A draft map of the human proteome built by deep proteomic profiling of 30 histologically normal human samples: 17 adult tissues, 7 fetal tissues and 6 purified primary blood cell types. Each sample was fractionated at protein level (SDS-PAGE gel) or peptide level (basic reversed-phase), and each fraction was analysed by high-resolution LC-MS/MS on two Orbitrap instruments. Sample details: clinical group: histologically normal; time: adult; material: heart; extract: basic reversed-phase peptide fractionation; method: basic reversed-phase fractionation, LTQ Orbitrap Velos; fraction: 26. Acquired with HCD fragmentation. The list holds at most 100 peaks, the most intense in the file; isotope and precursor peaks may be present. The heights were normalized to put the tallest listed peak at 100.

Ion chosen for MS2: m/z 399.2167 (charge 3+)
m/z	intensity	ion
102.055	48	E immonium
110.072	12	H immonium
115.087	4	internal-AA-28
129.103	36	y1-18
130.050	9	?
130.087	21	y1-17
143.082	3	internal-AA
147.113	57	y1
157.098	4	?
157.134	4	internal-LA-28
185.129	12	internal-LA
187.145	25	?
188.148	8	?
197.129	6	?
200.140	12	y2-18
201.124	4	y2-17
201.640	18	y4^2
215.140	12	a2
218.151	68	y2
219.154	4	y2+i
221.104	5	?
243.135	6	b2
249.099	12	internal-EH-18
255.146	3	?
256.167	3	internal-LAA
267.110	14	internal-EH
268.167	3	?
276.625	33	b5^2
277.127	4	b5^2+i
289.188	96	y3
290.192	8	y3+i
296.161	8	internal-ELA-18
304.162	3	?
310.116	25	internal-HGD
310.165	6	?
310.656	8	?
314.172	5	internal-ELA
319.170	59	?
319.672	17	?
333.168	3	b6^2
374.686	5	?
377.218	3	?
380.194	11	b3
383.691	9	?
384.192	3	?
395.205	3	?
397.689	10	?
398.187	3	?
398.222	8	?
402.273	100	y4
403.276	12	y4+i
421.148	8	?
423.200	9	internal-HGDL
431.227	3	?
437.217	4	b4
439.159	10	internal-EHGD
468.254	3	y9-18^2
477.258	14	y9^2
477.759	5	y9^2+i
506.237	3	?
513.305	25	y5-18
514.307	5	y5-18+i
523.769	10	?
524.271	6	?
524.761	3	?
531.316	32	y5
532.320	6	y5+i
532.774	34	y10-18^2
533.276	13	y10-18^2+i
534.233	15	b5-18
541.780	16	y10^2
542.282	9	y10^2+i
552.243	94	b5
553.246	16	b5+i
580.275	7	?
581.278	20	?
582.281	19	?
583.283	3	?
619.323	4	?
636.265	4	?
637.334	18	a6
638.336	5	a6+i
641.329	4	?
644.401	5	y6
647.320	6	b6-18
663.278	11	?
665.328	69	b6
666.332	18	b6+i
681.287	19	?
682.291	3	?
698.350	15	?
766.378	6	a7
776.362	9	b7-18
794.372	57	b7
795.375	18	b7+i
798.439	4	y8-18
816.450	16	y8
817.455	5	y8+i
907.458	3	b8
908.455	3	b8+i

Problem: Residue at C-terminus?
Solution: Lysine (K).

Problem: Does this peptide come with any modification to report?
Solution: Negative.

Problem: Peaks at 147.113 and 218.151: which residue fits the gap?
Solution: Peak-to-peak difference 71.038; matches alanine (A), residue mass 71.037.

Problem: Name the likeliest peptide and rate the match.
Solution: IEHGDLELAAK, probability 99%

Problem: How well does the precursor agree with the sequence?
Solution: The m/z calculates to 399.2154, so the error is +3.2 ppm.

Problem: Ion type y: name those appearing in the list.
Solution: y1, y2, y3, y4, y5, y6, y8, y9 and y10.

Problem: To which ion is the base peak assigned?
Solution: Ion: y4. m/z: 402.273. Corresponds to the last 4 residues (LAAK), charge 1+.